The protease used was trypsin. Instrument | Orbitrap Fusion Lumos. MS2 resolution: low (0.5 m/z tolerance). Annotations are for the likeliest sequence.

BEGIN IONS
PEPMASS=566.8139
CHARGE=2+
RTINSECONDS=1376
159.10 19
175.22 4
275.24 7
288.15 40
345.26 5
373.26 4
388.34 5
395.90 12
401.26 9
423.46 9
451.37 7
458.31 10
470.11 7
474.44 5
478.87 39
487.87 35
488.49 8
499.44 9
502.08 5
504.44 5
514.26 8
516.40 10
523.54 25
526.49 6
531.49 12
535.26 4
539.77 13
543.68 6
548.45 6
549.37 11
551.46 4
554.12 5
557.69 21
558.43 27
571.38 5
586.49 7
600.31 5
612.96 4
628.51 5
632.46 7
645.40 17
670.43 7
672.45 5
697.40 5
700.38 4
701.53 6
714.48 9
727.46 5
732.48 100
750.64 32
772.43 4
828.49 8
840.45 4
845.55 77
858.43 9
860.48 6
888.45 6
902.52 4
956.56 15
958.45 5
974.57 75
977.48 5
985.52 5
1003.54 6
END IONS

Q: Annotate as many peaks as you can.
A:
y2	275.24
y3	388.34
y4	516.40
y5	645.40
y6	732.48
y7	845.55
y7++	423.46
y8	974.57
y8++	487.87
y9++	523.54
b2	159.10
b3	288.15
b4	401.26
b8	858.43
y4-NH3	499.44
y6-H2O	714.48
y7-NH3	828.49
y8-H2O	956.56
y8-H2O++	478.87
b8-H2O	840.45
a4	373.26
parent-H2O++	557.69

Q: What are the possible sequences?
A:
1. SAELSEQLKK 99%

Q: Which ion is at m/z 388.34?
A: The peak at m/z 388.34 is the ion y3, which here means the last 3 residues (LKK), charge 1+.

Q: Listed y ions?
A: y2, y3, y4, y5, y6, y7, y8 and y9.

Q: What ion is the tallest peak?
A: Peak at m/z 732.48, assigned y6: the last 6 residues (SEQLKK), charge 1+.